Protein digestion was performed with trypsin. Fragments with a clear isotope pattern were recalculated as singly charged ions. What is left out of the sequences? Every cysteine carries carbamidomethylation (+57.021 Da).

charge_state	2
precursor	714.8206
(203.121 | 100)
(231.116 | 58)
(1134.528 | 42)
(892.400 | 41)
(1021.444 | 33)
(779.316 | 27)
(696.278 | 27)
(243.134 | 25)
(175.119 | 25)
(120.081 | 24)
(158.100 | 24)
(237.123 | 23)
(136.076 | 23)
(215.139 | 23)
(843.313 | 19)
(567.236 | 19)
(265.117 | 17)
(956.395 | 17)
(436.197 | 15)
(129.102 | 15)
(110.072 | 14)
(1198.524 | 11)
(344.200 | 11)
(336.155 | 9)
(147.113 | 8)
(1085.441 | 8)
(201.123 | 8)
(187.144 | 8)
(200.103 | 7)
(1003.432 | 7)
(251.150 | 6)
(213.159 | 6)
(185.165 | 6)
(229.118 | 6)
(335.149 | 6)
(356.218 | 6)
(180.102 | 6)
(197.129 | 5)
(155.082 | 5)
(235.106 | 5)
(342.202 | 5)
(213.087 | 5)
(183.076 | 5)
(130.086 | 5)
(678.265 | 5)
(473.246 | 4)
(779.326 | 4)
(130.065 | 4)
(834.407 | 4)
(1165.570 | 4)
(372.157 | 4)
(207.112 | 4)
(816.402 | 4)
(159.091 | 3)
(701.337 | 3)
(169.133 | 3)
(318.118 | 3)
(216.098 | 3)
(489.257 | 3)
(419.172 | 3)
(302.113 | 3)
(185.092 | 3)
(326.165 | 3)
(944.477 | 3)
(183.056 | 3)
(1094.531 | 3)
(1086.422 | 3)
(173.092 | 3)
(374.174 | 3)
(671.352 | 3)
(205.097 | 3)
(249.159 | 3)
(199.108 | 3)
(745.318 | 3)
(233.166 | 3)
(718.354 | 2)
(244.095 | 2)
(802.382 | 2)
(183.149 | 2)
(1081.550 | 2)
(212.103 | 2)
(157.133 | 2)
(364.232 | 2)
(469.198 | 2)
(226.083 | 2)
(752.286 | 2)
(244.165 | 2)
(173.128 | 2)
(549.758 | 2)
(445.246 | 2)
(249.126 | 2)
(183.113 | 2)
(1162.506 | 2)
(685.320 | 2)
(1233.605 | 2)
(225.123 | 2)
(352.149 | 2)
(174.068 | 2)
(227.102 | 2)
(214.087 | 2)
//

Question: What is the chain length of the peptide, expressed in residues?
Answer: Residues: 11.

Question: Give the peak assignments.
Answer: y1 +R at 175.119, y2 +C at 335.149, y3 +T at 436.197, y4 +M at 567.236, y5 +E at 696.278, y6 +M[+15.9949] at 843.313, y7 +L at 956.395, y8 +E at 1085.441, y9 +L at 1198.524, b2 +MV at 231.116, b3 +L at 344.200, b4 +E at 473.246, y3-NH3 at 419.172, y5-H2O at 678.265, y6-CH4SO at 779.316, y7-CH4SO at 892.400, y8-CH4SO at 1021.444, y9-CH4SO at 1134.528, a2 at 203.121, a4 at 445.246, internal-VLE at 342.202, internal-LEL at 356.218

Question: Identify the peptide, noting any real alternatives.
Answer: MVLELM[+15.9949]EMTCR (very high)

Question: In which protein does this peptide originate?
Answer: Protein lingerer isoform X1 (LOC118279234, A0A9R0DW11, Spodoptera frugiperda), residues 66 to 76 (shared; other genes: 2).

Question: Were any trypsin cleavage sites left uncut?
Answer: No, none.